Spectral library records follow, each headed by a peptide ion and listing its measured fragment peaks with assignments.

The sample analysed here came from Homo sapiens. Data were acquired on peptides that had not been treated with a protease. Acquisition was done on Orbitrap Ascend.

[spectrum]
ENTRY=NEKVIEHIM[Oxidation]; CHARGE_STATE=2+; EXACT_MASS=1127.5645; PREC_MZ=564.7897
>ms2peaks
110.072 = 49 imm(H) | 129.102 = 169
136.062 = 21 | 145.450 = 22
152.057 = 37 | 166.015 = 17
166.053 = 86 y1 | 184.073 = 32
216.098 = 49 a2 | 225.455 = 17
226.083 = 53 b2-H2O | 226.155 = 39
235.119 = 50 | 244.093 = 50 b2
251.151 = 20 HI internal | 279.138 = 77 y2
355.162 = 36 b3-NH3 | 362.335 = 23
391.201 = 98 | 416.197 = 54 y3
425.724 = 94 b7^2+ | 471.258 = 55 b4
477.002 = 22 | 482.268 = 55 b8^2+
498.764 = 41 y8-H2O^2+ | 508.273 = 26
525.282 = 29 | 526.240 = 24
532.794 = 29 prec-CH4SO^2+ | 533.294 = 42
545.233 = 61 y4 | 547.275 = 31
628.060 = 26 | 658.322 = 221 y5
709.210 = 27 | 720.311 = 134
738.322 = 50 | 757.395 = 238 y6
850.445 = 67 b7 | 868.457 = 58 y7-NH3
885.488 = 242 y7 | 1111.548 = 242
1128.575 = 999 prec
Estimated probability: 0.99